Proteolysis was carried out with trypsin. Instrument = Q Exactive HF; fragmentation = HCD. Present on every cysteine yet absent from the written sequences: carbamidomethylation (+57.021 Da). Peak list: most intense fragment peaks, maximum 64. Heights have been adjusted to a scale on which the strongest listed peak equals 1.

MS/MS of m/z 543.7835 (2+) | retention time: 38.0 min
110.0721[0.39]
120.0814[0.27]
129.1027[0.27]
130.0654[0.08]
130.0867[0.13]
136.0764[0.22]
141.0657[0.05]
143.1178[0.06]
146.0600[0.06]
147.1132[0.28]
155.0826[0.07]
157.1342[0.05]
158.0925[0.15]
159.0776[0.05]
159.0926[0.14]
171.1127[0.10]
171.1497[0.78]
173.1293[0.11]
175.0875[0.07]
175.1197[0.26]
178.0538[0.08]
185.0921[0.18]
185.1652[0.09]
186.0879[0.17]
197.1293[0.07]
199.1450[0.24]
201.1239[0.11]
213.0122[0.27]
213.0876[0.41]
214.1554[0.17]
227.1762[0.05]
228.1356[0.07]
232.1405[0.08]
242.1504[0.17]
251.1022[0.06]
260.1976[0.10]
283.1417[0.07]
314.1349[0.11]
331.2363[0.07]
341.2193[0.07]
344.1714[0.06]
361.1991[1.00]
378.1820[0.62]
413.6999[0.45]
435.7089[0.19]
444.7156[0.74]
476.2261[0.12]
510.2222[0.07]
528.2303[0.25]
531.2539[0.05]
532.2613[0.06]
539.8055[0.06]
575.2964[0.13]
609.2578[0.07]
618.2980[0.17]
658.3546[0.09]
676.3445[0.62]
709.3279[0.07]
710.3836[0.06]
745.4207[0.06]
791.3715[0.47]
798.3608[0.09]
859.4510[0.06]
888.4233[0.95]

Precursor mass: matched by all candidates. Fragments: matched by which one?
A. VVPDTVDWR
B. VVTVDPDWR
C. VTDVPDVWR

Chosen: A (VVPDTVDWR). Totals of matched b and y ions: 9 for A, 6 for B and 4 for C.

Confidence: very high, 99%
Matched peaks: 175.1197 = y1; 361.1991 = y2; 476.2261 = y3; 575.2964 = y4; 676.3445 = y5; 791.3715 = y6; 888.4233 = y7; 444.7156 = y7 2+; 199.1450 = b2; 158.0925 = y1-NH3; 344.1714 = y2-NH3; 435.7089 = y7-H2O 2+; 171.1497 = a2; 173.1293 = internal-TV-CO; 185.0921 = internal-PD-CO; 197.1293 = internal-VP; 201.1239 = internal-TV; 213.0876 = internal-PD; 314.1349 = internal-PDT; 528.2303 = internal-PDTVD; 159.0926 = immonium W